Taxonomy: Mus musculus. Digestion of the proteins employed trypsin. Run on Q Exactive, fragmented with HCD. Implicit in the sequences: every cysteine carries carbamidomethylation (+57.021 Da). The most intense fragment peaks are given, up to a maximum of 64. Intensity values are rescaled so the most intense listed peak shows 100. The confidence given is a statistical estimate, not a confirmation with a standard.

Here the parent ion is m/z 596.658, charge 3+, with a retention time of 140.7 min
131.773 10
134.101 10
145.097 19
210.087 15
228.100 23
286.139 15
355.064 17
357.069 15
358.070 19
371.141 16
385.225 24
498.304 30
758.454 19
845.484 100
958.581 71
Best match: GSTADLDGLLSFLLTHK
Assignment confidence: fairly confident
Molecular formula: C80H130N20O26
Calculated mass: 1786.9465 Da
Backbone bonds with an ion: 5 of 16
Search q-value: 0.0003
From protein: Transient receptor potential cation channel subfamily V member 4 (Trpv4, Q9EPK8)
Neutral mass: 1786.952 Da
Residues the ladder does not order: G1-L9, F12-L13, T15-K17
Peak labels:
131.773 10 n/a
134.101 10 n/a
145.097 19 n/a
210.087 15 n/a
228.100 23 b3-H2O+
286.139 15 int. LDG
355.064 17 n/a
357.069 15 n/a
358.070 19 n/a
371.141 16 n/a
385.225 24 y3+
498.304 30 y4+
758.454 19 y6+
845.484 100 y7+
958.581 71 y8+